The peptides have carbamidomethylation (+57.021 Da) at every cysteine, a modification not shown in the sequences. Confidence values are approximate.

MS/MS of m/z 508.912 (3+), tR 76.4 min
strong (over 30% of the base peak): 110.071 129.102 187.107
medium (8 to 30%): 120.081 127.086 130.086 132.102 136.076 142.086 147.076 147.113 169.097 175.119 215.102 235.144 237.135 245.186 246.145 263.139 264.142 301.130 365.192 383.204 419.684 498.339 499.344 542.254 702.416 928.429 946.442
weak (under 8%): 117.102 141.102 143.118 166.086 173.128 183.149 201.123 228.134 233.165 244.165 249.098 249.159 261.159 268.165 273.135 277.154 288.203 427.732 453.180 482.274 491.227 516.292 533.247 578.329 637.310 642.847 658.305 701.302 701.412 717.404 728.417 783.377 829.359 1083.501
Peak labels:
y1 +Q: 147.076
y2 +V: 246.145
y3 +H: 383.204
y4 +V: 482.274
y6 +WD: 783.377
y7 +Y: 946.442
y8 +H: 1083.501
y8++: 542.254
b2 +DV: 215.102
b7: 928.429
y2-H2O: 228.134
y3-H2O: 365.192
y8-H2O++: 533.247
a2: 187.107
immonium H: 110.071
immonium Y: 136.076
Candidate sequences:
1. DVVQHYWDVHVQ [0.99]
Formula: C70H97N19O20
Monoisotopic mass: 1523.7157 Da
Intensity explained: 40%
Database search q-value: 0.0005
From protein: Lysosome-associated membrane glycoprotein 2 (LAMP2, F6RXB9)
Measured neutral mass: 1523.714 Da
Specificity: one end was not made by the enzyme

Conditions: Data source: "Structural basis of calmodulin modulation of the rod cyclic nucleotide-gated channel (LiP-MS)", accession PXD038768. Sampled organism(s): Bos taurus. Rod outer segments in LiP buffer, calmodulin titration, 5 min proteinase K or water, boiled, deoxycholate, TCEP/iodoacetamide, trypsin/Lys-C, C18 cleanup; Easy-nLC 1200 C18 120 min gradient, Orbitrap Exploris 480, 41-window DIA; pooled DDA for library. Sample details: material: rod outer segment membranes. The protease here was trypsin. Data were collected with HCD fragmentation on Orbitrap Exploris 480.